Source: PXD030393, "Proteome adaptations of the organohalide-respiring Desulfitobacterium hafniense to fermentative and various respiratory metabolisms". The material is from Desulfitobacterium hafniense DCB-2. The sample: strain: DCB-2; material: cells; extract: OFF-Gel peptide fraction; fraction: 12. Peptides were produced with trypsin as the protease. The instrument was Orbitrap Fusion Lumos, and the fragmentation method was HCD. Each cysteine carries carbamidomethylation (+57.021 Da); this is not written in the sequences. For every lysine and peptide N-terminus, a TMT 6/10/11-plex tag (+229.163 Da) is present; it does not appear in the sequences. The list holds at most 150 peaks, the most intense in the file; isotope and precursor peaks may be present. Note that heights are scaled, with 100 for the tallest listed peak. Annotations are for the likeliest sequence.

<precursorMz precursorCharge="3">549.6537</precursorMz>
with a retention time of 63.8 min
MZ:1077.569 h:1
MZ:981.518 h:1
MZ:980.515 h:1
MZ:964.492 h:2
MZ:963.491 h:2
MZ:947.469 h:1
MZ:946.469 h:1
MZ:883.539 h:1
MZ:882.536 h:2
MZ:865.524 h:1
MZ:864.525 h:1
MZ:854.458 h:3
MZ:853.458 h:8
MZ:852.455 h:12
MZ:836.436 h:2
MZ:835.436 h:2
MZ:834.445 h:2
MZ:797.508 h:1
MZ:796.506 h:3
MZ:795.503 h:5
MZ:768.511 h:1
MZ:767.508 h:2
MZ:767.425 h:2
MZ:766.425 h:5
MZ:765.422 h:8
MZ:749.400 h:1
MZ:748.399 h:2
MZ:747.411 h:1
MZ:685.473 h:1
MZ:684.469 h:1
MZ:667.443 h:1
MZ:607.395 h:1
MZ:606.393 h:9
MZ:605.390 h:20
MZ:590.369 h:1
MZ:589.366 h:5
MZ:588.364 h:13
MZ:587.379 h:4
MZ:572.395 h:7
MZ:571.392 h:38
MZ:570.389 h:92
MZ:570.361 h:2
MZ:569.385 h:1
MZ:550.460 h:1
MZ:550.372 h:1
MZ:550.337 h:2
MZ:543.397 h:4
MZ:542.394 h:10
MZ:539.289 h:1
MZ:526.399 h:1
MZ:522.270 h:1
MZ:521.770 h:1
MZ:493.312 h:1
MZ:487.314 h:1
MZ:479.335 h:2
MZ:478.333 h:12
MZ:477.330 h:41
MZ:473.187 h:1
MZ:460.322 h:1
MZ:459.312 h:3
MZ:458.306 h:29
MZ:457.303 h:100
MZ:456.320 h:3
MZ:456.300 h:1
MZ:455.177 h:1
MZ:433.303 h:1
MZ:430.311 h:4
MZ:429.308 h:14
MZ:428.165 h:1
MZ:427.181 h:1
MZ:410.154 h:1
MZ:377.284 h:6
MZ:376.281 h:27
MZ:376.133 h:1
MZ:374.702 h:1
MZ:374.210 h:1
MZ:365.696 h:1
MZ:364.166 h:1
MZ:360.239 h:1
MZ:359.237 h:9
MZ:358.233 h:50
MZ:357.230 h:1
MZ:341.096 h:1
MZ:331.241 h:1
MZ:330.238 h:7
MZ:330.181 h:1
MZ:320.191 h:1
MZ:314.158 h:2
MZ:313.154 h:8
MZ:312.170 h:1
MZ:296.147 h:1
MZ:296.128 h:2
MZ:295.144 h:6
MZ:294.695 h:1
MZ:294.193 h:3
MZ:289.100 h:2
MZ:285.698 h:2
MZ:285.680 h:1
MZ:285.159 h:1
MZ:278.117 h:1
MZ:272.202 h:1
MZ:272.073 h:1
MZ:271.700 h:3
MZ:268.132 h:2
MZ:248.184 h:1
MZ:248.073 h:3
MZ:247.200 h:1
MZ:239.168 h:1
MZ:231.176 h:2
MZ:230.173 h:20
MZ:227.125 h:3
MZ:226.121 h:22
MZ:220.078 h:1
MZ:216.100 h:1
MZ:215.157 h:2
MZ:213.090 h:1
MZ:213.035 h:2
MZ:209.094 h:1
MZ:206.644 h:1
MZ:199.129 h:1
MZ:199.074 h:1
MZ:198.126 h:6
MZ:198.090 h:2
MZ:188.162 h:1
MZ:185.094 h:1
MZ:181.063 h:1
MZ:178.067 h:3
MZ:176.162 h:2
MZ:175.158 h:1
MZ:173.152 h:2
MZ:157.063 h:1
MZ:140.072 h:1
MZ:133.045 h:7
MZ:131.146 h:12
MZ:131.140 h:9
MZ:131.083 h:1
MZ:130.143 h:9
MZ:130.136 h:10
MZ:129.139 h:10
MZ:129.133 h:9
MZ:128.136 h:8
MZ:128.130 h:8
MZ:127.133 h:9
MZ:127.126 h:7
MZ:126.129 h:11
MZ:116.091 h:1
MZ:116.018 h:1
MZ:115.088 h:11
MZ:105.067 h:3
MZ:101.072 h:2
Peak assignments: 376.281 (y1), 477.330 (y2), 239.168 (y2 2+), 605.390 (y3), 765.422 (y4), 852.455 (y5), 980.515 (y6), 1077.569 (y7), 539.289 (y7 2+), 358.233 (b1), 457.303 (b2), 570.389 (b3), 667.443 (b4), 795.503 (b5), 882.536 (b6), 587.379 (y3-H2O), 588.364 (y3-NH3), 294.193 (y3-H2O 2+), 747.411 (y4-H2O), 748.399 (y4-NH3), 374.210 (y4-H2O 2+), 374.702 (y4-NH3 2+), 834.445 (y5-H2O), 835.436 (y5-NH3), 963.491 (y6-NH3), 864.525 (b6-H2O), 330.238 (a1), 429.308 (a2), 542.394 (a3), 767.508 (a5), 198.090 (int. QS-H2O), 198.126 (int. PQ-CO), 216.100 (int. QS), 220.078 (int. SC-CO), 226.121 (int. PQ), 248.073 (int. SC), 289.100 (int. CQ), 295.144 (int. PQS-H2O), 313.154 (int. PQS), 376.133 (int. QSC), 473.187 (int. PQSC), 101.072 (immonium Q), 133.045 (immonium C(cam)), 230.173 (whole tag), 126.129 (tag reporter), 127.126 (tag reporter), 127.133 (tag reporter), 128.130 (tag reporter), 128.136 (tag reporter), 129.133 (tag reporter), 129.139 (tag reporter), 130.136 (tag reporter), 130.143 (tag reporter), 131.140 (tag reporter), 131.146 (tag reporter), 199.129 (int. PQ-CO iso1), 227.125 (int. PQ iso1), 231.176 (whole tag iso1), 294.695 (y3-H2O 2+ iso1), 296.147 (int. PQS-H2O iso1), 314.158 (int. PQS iso1), 331.241 (a1 iso1), 359.237 (b1 iso1), 360.239 (b1 iso2), 377.284 (y1 iso1), 430.311 (a2 iso1), 458.306 (b2 iso1), 459.312 (b2 iso2), 478.333 (y2 iso1), 479.335 (y2 iso2), 543.397 (a3 iso1), 571.392 (b3 iso1), 572.395 (b3 iso2), 589.366 (y3-NH3 iso1), 590.369 (y3-NH3 iso2), 606.393 (y3 iso1), 607.395 (y3 iso2), 749.400 (y4-NH3 iso1), 766.425 (y4 iso1), 767.425 (y4 iso2), 768.511 (a5 iso1), 796.506 (b5 iso1), 797.508 (b5 iso2), 836.436 (y5-NH3 iso1), 853.458 (y5 iso1), 854.458 (y5 iso2), 865.524 (b6-H2O iso1), 883.539 (b6 iso1), 964.492 (y6-NH3 iso1), 981.518 (y6 iso1)
Best candidate: QVIPQSCQTK (prob. 99%)
Formula: C65[13C]8H125N17[15N]2O21S; Monoisotopic mass: 1645.9227 Da; Matched intensity: 90%; Bonds covered: 9 of 9; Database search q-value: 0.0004; Protein: Beta sliding clamp (Dhaf_0002, B8FXW7); Protein positions: 245-254; Neutral mass: 1645.939 Da; Order not shown by the fragments: none